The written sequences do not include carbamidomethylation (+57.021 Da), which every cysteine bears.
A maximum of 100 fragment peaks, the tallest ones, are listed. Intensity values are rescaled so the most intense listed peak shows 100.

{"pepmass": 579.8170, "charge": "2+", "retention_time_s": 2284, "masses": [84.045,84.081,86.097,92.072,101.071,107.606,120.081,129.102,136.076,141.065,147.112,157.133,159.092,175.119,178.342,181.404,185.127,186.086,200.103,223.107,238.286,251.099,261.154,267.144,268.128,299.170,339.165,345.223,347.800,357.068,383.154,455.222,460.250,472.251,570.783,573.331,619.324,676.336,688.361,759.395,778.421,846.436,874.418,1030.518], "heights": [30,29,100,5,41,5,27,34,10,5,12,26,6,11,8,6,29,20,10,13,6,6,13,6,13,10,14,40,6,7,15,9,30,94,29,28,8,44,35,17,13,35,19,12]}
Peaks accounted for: 147.112 y1 | 261.154 y2 | 472.251 y4 | 619.324 y5 | 676.336 y6 | 846.436 y8 | 185.127 b2 | 129.102 y1-H2O | 455.222 y4-NH3 | 157.133 a2 | 186.086 int(QG) | 200.103 int(AQ) | 299.170 int(QGL) | 84.045 imm Q-NH3 | 84.081 imm K-NH3 | 86.097 imm L/I | 101.071 imm Q | 120.081 imm F
Putative IDs:
* IAQGLGFPNNK 0.99
Mods: none | Molecular formula: C52H83N15O15 | Calculated mass: 1157.6193 Da | Observed mass: 1157.619 Da | Order not shown by the fragments: I1-A2, G4-L5, P8-N9

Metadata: The sample comes from Paramecium tetraurelia. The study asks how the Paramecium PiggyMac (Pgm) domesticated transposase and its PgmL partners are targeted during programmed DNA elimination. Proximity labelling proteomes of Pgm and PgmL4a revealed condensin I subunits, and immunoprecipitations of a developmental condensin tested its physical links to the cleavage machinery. The proteins underwent trypsin digestion. For these measurements the instrument was timsTOF Pro 2.